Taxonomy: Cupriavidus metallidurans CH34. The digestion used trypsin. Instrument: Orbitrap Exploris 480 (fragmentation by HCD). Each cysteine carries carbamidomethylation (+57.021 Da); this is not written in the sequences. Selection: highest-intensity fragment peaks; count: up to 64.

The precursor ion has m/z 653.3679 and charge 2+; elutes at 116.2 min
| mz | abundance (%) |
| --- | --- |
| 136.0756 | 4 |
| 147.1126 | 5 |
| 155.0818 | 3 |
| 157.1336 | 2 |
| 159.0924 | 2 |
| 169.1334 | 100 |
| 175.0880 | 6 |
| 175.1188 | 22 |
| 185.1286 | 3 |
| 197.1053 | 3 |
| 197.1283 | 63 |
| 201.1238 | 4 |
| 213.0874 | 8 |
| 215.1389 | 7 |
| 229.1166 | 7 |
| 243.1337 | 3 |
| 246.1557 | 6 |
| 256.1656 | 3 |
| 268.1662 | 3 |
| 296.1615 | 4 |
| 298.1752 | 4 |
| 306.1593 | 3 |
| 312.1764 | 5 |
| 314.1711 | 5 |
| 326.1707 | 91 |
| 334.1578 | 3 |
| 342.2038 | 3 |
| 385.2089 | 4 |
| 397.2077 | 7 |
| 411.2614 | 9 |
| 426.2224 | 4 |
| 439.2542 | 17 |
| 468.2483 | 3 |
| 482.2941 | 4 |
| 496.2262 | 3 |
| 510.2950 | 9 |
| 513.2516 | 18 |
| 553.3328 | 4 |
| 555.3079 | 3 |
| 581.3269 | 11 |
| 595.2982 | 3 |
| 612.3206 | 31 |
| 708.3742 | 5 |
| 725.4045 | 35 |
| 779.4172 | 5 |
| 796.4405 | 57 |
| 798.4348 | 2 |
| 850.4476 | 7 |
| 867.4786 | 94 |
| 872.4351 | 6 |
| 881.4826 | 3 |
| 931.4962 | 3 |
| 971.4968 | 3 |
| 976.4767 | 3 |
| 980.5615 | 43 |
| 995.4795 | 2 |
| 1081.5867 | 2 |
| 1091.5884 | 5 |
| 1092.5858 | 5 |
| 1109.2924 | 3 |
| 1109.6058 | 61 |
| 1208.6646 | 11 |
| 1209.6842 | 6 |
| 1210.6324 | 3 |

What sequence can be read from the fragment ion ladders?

Precursor record: m/z 653.3679 | charge 2+ | neutral mass 1304.721 Da.

With water plus a proton (19.018) as the starting point, the y ladder from the C-terminus reads:
y1 175.1188: +156.1010 = R
y2 312.1764: +137.0576 = H
y3 426.2224: +114.0460 = N
y4 513.2516: +87.0292 = S
y5 612.3206: +99.0690 = V
y6 725.4045: +113.0839 = L/I
y7 796.4405: +71.0360 = A
y8 867.4786: +71.0381 = A
y9 980.5615: +113.0829 = L/I
y10 1109.6058: +129.0443 = E
y11 1208.6646: +99.0588 = V
Delta mass, final y ion to intact peptide (MH+): 97.06 = P

The b series is read from the N-terminus and starts from a proton (1.007):
b2 197.1283: +196.1210 = possibly P + V (order not shown)
b3 326.1707: +129.0424 = E
b4 439.2542: +113.0835 = L/I
b5 510.2950: +71.0408 = A
b6 581.3269: +71.0319 = A

Peptide: PVEIAAIVSNHR | calculated mass: 1304.720 Da. Note that the steps do not separate L from I.

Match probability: 99%
Peak labels:
internal IA-CO: 157.13
a2: 169.13
y1: 175.12
internal IA: 185.13
b2: 197.13
internal VE-CO: 201.12
internal EI-CO: 215.14
internal VE: 229.12
internal EI: 243.13
internal IAA: 256.17
internal EIA-H2O: 296.16
a3: 298.18
y2: 312.18
internal EIA: 314.17
b3: 326.17
internal VEI: 342.20
internal EIAA: 385.21
a4: 411.26
y3: 426.22
b4: 439.25
a5: 482.29
y4-NH3: 496.23
b5: 510.30
y4: 513.25
a6: 553.33
y10++: 555.31
b6: 581.33
y5-NH3: 595.30
y5: 612.32
y6-NH3: 708.37
y6: 725.40
y7-NH3: 779.42
y7: 796.44
y8-NH3: 850.45
y8: 867.48
y9: 980.56
y10-H2O: 1091.59
y10-NH3: 1092.59
y10: 1109.61
y11: 1208.66